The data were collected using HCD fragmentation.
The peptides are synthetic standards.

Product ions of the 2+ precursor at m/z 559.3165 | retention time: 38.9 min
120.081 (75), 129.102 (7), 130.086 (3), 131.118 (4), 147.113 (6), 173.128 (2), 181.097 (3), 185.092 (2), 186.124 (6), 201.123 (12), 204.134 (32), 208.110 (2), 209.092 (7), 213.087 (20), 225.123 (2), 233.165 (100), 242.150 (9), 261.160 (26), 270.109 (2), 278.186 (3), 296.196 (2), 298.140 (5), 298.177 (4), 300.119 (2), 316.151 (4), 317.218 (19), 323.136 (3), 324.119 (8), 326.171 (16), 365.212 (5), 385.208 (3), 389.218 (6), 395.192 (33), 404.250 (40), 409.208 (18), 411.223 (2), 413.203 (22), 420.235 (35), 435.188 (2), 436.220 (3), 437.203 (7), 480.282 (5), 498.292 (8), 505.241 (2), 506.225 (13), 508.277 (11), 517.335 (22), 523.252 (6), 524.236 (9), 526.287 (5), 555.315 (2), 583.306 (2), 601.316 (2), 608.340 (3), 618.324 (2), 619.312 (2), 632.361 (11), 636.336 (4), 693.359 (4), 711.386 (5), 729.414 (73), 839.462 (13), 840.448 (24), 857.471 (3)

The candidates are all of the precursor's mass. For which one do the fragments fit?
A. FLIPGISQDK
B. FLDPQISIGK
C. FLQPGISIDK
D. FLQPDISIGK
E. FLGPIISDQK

Result: D, FLQPDISIGK. Matching b and y ions: 3 for A, 7 for B, 7 for C, 11 for D and 3 for E.

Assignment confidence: almost certain, 99%
Ion assignments: Imm-F = 120.081; y_1-H2O = 129.102; y_1-NH3 = 130.086; y_1 = 147.113; IS-CO internal = 173.128; PD-CO internal = 185.092; y_2-H2O = 186.124; IS internal = 201.123; y_2 = 204.134; PD internal = 213.087; a_2 = 233.165; LQ internal = 242.150; b_2 = 261.160; DIS-H2O internal = 298.140; DIS internal = 316.151; y_3 = 317.218; PDI internal = 326.171; y_7++ = 365.212; b_3 = 389.218; y_4 = 404.250; PDIS internal = 413.203; y_8-H2O++ = 420.235; y_5 = 517.335; PDISI internal = 526.287; PDISIG internal = 583.306; y_6 = 632.361; y_7 = 729.414; y_8-H2O = 839.462; y_8-NH3 = 840.448; y_8 = 857.471